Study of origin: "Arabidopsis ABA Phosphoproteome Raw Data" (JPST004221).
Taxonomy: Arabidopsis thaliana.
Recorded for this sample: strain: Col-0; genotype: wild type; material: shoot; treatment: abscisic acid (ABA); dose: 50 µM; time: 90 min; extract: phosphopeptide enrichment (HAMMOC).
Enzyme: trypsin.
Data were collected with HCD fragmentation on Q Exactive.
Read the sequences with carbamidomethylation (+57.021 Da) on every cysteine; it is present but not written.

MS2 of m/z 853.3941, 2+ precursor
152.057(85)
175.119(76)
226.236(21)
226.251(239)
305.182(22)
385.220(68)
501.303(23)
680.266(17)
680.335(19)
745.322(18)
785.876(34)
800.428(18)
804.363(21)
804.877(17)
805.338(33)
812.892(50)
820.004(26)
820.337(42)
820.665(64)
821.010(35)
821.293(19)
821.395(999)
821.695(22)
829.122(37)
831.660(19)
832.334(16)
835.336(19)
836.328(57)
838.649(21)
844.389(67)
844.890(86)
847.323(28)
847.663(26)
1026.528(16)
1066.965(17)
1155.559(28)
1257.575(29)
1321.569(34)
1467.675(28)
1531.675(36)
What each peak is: 175.119 y1 +R; 680.266 y5; 1321.569 y11; 385.220 b3 +RID; 800.428 b7; 1026.528 b9 +PE; 1155.559 b10 +E; 1531.675 b13 +M[Oxidation]ND; 1257.575 y11-CH4SO; 1467.675 b13-CH4SO; 821.395 parent-CH4SO++; 844.389 parent-H2O++; 844.890 parent-H2O++ isotope
Top hit: RIDTQVSPEEM[Oxidation]NDR
Est. probability: 0.90
Modified residues: oxidation on M11; Chemical formula: C67H112N22O28S; Calculated mass: 1704.7737 Da; Mass error: -0.0 ppm; Share of listed intensity explained: 59%; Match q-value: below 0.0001; Residues whose order the peaks leave open: R1-D3, T4-S7, P8-E9, M11-D13